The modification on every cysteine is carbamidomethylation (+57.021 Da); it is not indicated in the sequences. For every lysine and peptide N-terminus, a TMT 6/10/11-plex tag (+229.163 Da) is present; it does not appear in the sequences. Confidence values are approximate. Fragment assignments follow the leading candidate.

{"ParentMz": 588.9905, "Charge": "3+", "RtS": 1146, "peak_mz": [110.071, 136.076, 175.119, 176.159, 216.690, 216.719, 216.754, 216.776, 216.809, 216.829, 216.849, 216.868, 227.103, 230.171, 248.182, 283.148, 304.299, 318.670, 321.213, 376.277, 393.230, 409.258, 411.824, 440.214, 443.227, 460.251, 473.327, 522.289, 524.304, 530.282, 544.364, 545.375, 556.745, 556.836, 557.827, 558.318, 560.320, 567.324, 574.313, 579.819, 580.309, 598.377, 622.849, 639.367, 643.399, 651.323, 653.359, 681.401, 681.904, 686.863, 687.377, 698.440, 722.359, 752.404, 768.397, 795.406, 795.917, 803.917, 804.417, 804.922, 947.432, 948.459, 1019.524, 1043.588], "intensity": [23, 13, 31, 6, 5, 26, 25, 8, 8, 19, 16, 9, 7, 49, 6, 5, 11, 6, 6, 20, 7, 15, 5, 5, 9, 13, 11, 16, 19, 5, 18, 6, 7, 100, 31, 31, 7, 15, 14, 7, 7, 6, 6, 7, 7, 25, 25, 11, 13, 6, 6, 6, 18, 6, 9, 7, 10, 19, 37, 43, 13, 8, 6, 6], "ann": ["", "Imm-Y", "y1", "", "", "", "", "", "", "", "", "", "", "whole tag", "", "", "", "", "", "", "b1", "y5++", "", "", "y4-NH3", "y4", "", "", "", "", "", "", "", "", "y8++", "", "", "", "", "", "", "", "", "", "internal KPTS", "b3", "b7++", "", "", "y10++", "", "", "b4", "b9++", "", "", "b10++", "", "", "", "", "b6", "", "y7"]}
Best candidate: YEEAPEKPTSR
Confidence: very high
Competing matches: none close
Chemical formula: C72[13C]8H127N17[15N]2O25
Precursor mass error: +2.1 ppm
Protein match: Secretogranin-3 (Scg3, P47868)
Position in protein: 211-221
Species: Rattus norvegicus
Neutral mass: 1763.950 Da
Termini: one end was not made by the enzyme
Stretches of unproven order: P5-E6, P8-T9

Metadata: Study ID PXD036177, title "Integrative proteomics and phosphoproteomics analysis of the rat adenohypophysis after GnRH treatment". In terms of species, the sample is from Rattus norvegicus. Sample details: material: adenohypophysis; multiplexed conditions: negative control and GnRH (gonadorelin) treated. The sample was digested using trypsin. Note that the data were acquired on Q Exactive HF with HCD fragmentation.